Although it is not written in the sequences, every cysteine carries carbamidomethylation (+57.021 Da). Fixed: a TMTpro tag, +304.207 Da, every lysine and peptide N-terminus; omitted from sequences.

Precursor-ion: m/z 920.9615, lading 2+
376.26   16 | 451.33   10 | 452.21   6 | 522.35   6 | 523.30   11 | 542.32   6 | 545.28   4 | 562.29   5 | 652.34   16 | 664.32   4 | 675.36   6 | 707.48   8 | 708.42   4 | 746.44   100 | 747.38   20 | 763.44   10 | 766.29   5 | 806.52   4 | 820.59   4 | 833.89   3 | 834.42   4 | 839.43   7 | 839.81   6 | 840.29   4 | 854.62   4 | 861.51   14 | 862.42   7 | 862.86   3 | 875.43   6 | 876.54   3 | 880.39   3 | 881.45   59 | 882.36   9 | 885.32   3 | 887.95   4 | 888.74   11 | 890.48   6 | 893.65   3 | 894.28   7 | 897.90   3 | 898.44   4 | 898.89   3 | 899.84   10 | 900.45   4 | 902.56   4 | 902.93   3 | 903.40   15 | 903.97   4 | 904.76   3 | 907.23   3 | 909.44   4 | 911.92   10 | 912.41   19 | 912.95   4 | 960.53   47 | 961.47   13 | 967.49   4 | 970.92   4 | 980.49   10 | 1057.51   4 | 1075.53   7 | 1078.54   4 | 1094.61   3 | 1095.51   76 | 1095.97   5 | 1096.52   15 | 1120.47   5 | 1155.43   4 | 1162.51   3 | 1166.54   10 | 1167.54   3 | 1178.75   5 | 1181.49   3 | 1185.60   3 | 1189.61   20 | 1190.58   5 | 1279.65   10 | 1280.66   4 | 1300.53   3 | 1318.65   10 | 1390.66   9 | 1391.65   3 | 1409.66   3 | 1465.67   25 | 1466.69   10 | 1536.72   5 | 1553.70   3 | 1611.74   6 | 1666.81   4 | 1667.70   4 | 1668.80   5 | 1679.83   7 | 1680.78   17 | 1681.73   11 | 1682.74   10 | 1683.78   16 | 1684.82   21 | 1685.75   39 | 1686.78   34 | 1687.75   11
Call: AFENDVDALCNLR (99%)
Mods: only the fixed ones | Chemical formula: C72[13C]7H126N20[15N]2O26S | Monoisotopic mass: 1839.9110 Da | Mass error: -1.4 ppm | Matched intensity: 54% | Cleavages seen: 11 of 12 | Organism: Homo sapiens
Ion assignments: 562.29 [y4], 675.36 [y5 +L], 746.44 [y6 +A], 861.51 [y7 +D], 960.53 [y8 +V], 1075.53 [y9 +D], 1189.61 [y10 +N], 1318.65 [y11 +E], 1465.67 [y12 +F], 376.26 [b1 +A], 523.30 [b2 +F], 652.34 [b3 +E], 881.45 [b5 +ND], 980.49 [b6 +V], 1095.51 [b7 +D], 1166.54 [b8 +A], 1279.65 [b9 +L], 1553.70 [b11 +CN], 1666.81 [b12 +L], 545.28 [y4-NH3], 1057.51 [y9-H2O], 1300.53 [y11-H2O], 1078.54 [b7-NH3], 1536.72 [b11-NH3], 911.92 [parent-H2O 2+], 747.38 [y6 M+1], 862.42 [y7 M+1], 882.36 [b5 M+1], 961.47 [y8 M+1], 1167.54 [b8 M+1], 1190.58 [y10 M+1], 1280.66 [b9 M+1], 1466.69 [y12 M+1], 1667.70 [b12 M+1]

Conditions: The specimen is from Homo sapiens. Ramos cells treated with competitors (50 µM, 3 h) then alkyne probes (10 µM, 1 h); lysate click-conjugated to biotin-azide, streptavidin-enriched, on-bead trypsin digest, TMT labelled, fractionated; C18 nanoLC, Orbitrap MS3-based TMT quantification. Sample conditions: strain: Ramos; material: cells; extract: streptavidin enrichment of probe-labelled proteins (protein-directed ABPP); method: TMT multiplex, MS3, Orbitrap; multiplexed conditions: DMSO or competitors FWG-1A, FWG-1B, FWG-2A, FWG-2B (50 µM, 3 h) followed by alkyne probes FWG-3A, FWG-3B, FWG-4A, FWG-4B (10 µM, 1 h); fraction: 05. The peptides result from digestion with trypsin. Fragmentation was carried out by CID. Fragment masses are of low resolution, good to about 0.5 m/z.